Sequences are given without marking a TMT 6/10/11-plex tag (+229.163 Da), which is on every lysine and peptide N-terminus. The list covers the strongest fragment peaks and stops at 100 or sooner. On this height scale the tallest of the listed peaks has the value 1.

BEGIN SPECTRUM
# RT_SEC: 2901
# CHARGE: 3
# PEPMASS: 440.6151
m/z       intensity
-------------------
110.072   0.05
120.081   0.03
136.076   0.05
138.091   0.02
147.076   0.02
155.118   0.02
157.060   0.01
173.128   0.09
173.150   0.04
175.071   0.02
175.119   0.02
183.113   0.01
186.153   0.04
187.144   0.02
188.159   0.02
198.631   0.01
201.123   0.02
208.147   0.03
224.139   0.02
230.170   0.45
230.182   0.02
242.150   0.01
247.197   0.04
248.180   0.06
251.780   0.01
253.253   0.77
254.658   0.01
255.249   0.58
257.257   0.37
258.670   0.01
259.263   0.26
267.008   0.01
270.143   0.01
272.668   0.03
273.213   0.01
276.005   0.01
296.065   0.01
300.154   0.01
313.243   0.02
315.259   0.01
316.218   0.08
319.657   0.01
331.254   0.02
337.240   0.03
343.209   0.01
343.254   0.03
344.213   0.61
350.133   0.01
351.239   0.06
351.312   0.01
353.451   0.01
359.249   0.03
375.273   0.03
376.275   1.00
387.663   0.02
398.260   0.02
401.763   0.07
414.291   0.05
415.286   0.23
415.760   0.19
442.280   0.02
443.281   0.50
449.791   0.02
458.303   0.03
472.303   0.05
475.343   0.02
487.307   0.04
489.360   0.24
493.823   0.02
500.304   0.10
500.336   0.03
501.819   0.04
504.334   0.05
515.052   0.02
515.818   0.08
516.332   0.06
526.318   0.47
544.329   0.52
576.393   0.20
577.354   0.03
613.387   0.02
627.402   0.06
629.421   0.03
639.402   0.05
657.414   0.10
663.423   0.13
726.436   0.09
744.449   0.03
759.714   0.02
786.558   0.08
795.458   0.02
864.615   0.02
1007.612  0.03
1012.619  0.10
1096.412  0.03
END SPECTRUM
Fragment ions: [(147.076, "int(SS-CO)"), (157.060, "int(SS-H2O)"), (173.128, "int(VT-CO)"), (175.071, "int(SS)"), (183.113, "int(VT-H2O)"), (201.123, "int(VT)"), (230.170, "tag ion"), (316.218, "a1"), (344.213, "b1"), (359.249, "y1-NH3"), (376.275, "y1"), (415.286, "a2"), (443.281, "b2"), (489.360, "y2"), (516.332, "a3"), (526.318, "b3-H2O"), (544.329, "b3"), (576.393, "y3"), (629.421, "a4"), (639.402, "b4-H2O"), (657.414, "b4"), (663.423, "y4"), (726.436, "b5-H2O"), (744.449, "b5")]
Peptide matches:
1. NVTLSSIK | 0.99
Modified residues: only the fixed ones
Error: +0.7 ppm
Matched intensity: 55%
Residues the ladder does not order: none

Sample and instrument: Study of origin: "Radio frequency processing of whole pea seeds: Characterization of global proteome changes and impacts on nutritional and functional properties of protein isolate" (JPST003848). Organism of origin: Lathyrus oleraceus subsp. oleraceus. Sample details: material: seed protein isolate. Proteins were cut into peptides with trypsin. The instrument used was Q Exactive.